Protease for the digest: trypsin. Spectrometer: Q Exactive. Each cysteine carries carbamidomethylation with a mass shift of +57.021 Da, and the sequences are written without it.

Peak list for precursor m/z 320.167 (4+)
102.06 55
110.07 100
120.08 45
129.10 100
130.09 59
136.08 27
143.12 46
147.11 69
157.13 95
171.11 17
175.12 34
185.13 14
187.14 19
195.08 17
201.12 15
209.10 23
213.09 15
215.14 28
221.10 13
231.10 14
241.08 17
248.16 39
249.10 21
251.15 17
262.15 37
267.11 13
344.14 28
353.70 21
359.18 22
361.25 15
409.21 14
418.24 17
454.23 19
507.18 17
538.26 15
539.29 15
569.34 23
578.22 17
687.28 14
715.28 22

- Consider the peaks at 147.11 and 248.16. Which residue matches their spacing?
  Difference 101.05, in line with threonine (T) (residue mass 101.05).

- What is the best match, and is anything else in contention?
  ALEEEHAHLTK
Conf.: 99%

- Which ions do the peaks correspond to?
  110.07: immonium H, 129.10: y1-H2O, 157.13: a2, 147.11: y1, 130.09: y1-NH3, 102.06: immonium E, 248.16: y2, 569.34: y5, 353.70: y6^2+, 538.26: y9-H2O^2+, 185.13: b2, 409.21: y7-H2O^2+

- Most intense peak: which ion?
  m/z 110.07 corresponds to immonium H, i.e. the immonium ion of histidine.

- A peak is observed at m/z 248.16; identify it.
  At m/z 248.16 the ion is y2, which denotes the last 2 residues (TK), charge 1+.

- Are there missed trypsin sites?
  Count: 0.